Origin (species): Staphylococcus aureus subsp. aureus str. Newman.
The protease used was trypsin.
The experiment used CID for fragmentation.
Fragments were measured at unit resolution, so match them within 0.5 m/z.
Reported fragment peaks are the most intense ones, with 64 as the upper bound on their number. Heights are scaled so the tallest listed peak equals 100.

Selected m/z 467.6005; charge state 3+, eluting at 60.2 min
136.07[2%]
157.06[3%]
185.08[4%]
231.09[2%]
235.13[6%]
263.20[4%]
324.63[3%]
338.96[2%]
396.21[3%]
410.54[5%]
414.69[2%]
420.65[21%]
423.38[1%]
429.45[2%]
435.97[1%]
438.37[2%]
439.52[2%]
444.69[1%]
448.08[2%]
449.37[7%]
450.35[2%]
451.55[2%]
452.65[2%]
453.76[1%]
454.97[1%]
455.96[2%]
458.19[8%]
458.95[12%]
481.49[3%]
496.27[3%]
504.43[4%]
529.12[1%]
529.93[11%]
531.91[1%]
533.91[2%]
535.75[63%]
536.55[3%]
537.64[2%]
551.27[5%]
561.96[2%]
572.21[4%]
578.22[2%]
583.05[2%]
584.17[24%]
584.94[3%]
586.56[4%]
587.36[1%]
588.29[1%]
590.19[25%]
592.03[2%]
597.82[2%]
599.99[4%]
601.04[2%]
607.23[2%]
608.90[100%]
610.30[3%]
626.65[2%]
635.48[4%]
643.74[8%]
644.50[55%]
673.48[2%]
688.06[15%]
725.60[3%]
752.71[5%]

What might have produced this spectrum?
* LADR[Label:13C(6)15N(4)]PLDEAALAK[Label:13C(6)15N(2)], confident, 99%

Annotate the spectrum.
410.54: y4
481.49: y5
725.60: y7
608.90: y11(2+)
644.50: y12(2+)
449.37: b4-17
450.35: b4-17 isotope